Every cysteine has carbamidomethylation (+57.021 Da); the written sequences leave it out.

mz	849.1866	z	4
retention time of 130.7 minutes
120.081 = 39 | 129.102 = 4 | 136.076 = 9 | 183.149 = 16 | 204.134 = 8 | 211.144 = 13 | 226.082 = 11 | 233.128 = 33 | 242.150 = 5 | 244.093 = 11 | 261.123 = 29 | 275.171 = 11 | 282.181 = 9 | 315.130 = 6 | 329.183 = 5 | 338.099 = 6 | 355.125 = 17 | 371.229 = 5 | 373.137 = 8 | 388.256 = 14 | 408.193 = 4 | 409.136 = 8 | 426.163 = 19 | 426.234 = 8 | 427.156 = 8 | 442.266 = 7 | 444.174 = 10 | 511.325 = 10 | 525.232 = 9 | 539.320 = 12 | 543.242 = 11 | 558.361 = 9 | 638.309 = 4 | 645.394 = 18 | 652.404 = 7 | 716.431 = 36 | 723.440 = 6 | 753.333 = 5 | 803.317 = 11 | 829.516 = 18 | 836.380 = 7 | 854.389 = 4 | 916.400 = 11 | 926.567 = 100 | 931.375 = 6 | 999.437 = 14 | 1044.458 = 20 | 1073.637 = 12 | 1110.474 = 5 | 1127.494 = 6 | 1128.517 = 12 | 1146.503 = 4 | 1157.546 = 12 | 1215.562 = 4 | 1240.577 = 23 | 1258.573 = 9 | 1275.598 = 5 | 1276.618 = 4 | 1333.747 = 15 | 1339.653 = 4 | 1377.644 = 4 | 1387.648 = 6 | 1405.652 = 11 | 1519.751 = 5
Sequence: ENEAVLQYCVDHQITFIPYFPLASGILAGK, fairly high
Chemical formula: C157H237N37O45S
Precursor error: +1.7 ppm
Explained intensity: 69%
Cleavages seen: 14 of 29
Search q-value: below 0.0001
Order not shown by the fragments: E1-N2, L6-I17, P18-Y19, G25-I26, G29-K30
Marked peaks: 120.081 = F immonium, 129.102 = y1-H2O, 136.076 = Y immonium, 183.149 = IP-CO internal, 204.134 = y2, 211.144 = IP internal, 226.082 = b2-H2O, 233.128 = PY-CO internal, 242.150 = LQ internal, 244.093 = b2, 261.123 = PY internal, 275.171 = y3, 282.181 = PLA internal, 315.130 = NEA internal, 329.183 = LASG internal, 355.125 = b3-H2O, 371.229 = y4-NH3, 373.137 = b3, 388.256 = y4, 408.193 = PYF internal, 426.163 = b4-H2O, 426.234 = PLASG internal, 444.174 = b4, 525.232 = b5-H2O, 539.320 = PLASGI internal, 543.242 = b5, 558.361 = y6, 638.309 = b6-H2O, 645.394 = y7, 716.431 = y8, 829.516 = y9, 926.567 = y10, 1073.637 = y11, 1333.747 = y13, 1339.653 = b22++

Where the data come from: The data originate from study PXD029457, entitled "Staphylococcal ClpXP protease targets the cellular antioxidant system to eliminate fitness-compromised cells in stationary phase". The sample under study is from Staphylococcus aureus. Cleaved with trypsin. Spectra were acquired on Orbitrap Fusion Lumos.